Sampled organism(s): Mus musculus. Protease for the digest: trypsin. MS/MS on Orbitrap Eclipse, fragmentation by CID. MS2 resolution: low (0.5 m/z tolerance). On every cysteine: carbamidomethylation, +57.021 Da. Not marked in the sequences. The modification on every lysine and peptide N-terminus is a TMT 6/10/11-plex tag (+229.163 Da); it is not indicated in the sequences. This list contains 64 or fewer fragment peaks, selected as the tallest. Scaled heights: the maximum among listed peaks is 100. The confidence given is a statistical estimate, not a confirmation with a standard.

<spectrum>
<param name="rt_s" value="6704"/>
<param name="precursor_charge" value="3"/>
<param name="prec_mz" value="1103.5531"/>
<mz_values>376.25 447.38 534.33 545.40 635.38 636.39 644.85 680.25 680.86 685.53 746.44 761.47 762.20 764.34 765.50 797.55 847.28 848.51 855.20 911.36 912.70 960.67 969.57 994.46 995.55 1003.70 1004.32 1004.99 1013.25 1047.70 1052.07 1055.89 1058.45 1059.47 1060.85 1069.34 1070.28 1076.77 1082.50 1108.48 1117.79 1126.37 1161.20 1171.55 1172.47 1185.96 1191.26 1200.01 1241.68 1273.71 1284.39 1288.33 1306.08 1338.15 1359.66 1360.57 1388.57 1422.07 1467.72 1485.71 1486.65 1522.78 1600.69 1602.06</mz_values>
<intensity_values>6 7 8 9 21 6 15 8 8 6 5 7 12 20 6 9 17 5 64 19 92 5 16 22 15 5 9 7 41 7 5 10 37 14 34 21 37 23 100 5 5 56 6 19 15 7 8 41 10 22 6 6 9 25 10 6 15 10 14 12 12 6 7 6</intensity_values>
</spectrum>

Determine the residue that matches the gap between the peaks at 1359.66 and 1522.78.
Delta = 163.12; match: tyrosine (Y) (residue mass 163.06).

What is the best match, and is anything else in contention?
{"RAVEFQEAQAYADDNSLLFM(ox)ETSAK": "99%"}

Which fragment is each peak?
376.25: y(1), 447.38: y(2), 534.33: y(3), 545.40: b(7)++, 635.38: y(4), 636.39: y(4) M+1, 644.85: b(9)++, 680.25: b(10)++, 685.53: b(4), 746.44: y(5)-H2O, 764.34: y(5), 765.50: y(5) M+1, 797.55: b(12)++, 855.20: b(13)++, 911.36: y(6), 912.70: b(14)++, 969.57: b(15)++, 1013.25: b(16)++, 1058.45: y(7), 1059.47: y(7) M+1, 1069.34: b(17)++, 1126.37: b(18)++, 1171.55: y(8), 1172.47: y(8) M+1, 1200.01: b(19)++, 1359.66: b(10), 1360.57: b(10) M+1, 1388.57: b(22)++, 1485.71: y(11), 1486.65: y(11) M+1, 1522.78: b(11), 1600.69: y(12)